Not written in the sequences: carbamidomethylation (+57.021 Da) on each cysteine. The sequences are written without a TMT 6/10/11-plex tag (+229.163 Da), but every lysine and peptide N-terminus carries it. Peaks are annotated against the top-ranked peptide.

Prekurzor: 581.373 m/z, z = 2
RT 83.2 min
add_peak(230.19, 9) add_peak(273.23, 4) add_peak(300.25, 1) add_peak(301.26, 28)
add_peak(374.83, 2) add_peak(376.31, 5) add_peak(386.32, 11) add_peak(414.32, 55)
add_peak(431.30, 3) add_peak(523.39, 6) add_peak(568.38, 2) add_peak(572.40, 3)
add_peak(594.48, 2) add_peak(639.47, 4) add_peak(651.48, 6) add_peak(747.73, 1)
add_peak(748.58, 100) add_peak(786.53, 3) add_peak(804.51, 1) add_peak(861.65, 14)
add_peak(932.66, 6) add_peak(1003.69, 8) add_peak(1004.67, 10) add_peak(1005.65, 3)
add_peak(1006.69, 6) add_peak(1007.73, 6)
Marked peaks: y1 376.31 | y2 523.39 | y3 594.48 | y4 651.48 | y5 748.58 | y5^2 374.83 | y6 861.65 | y6^2 431.30 | b1 301.26 | b2 414.32 | b4 568.38 | b5 639.47 | b6 786.53 | a1 273.23 | a2 386.32 | p-H2O^2 572.40
Peptide: ALPGAFK - 0.99
Modifications: only the fixed ones; Chemical formula: C50[13C]8H94N10[15N]2O12; Intensity explained: 83%; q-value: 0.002; Taxon: Homo sapiens; Precursor neutral mass: 1160.731 Da; Specificity: one end was not made by the enzyme; Stretches of unproven order: none

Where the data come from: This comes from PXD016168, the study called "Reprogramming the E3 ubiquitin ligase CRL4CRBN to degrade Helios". Source organism: Homo sapiens. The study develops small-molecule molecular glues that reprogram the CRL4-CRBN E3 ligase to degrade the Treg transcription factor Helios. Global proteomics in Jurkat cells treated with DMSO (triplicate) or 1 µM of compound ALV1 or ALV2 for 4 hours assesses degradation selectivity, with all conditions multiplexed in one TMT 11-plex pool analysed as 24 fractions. Experimental condition: run type: fraction series; strain: Jurkat; material: cells; health: T-cell acute lymphoblastic leukemia cell line; time: 4 hours; tmt channels: vehicle (DMSO) x3, ALV1 1 µM, ALV2 1 µM; fraction: 17. The protease used was trypsin. Spectra from Orbitrap Fusion Lumos, fragmentation method CID. Fragments were measured at unit resolution, so match them within 0.5 m/z.